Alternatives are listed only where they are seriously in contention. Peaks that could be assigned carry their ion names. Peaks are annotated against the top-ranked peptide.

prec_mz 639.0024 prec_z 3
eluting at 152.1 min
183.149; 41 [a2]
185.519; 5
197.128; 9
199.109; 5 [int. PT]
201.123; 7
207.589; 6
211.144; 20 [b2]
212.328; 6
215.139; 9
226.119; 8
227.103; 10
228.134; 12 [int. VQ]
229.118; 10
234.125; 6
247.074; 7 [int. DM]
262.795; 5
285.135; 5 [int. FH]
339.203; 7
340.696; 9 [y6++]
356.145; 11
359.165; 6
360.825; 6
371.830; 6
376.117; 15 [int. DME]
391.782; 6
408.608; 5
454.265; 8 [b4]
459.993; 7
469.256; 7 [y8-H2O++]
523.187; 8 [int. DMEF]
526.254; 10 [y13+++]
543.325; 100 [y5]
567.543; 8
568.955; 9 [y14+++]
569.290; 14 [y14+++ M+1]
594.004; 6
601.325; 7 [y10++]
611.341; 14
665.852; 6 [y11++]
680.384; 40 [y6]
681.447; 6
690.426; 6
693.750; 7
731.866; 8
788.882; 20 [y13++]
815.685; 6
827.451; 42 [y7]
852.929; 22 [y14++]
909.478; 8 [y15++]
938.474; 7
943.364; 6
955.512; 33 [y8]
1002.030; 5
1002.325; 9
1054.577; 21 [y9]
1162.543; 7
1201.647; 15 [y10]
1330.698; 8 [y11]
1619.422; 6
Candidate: PLKDMEFVQFHPTGLR, 99%
Formula: C88H135N23O23S
Error: +1.7 ppm
Share of listed intensity explained: 68%
Bond coverage: 11 of 15
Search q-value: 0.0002
Source protein: succinate dehydrogenase (CT2042, Q8KAV9)
Location: 224-239

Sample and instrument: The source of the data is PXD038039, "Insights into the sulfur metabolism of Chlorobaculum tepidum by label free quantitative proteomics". The material is from Chlorobaculum tepidum TLS. Sample conditions: material: whole cell lysate; time: 40 hours post incubation. The digesting enzyme was trypsin. Fragmentation mode: HCD.